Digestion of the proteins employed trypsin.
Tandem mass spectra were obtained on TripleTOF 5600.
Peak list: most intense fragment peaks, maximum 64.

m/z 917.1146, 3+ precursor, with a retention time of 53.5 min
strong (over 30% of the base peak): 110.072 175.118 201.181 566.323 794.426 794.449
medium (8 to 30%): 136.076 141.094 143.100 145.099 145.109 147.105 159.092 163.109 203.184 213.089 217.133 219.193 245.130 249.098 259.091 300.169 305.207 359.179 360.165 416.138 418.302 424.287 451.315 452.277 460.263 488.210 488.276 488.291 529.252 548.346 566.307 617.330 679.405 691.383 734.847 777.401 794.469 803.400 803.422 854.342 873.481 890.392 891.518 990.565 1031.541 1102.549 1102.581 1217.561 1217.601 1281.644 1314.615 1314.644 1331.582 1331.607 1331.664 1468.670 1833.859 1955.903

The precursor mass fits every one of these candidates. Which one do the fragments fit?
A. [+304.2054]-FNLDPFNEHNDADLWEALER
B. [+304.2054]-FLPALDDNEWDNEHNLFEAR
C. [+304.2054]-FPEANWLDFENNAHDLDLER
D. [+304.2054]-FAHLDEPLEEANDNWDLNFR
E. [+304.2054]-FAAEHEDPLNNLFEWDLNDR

Candidate A: [+304.2054]-FNLDPFNEHNDADLWEALER. Looking at matched b and y ions, we get 16 for A, 2 for B, 2 for C, 2 for D and 3 for E.

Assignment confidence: 99%
Peak annotations:
110.072	immonium H
159.092	immonium W
175.118	y1
300.169	internal LW
416.138	internal NDAD
424.287	a1
452.277	b1
488.210	internal PFNE
488.276	y4
566.323	b2
617.330	y5
679.405	b3
734.847	y12(2+)
777.401	b4-17
794.426	b4
803.400	y6
873.481	b5-18
1102.549	y9
1217.561	y10
1281.644	b8
1314.615	y11-17
1331.607	y11
1468.670	y12
1833.859	b13
1955.903	y16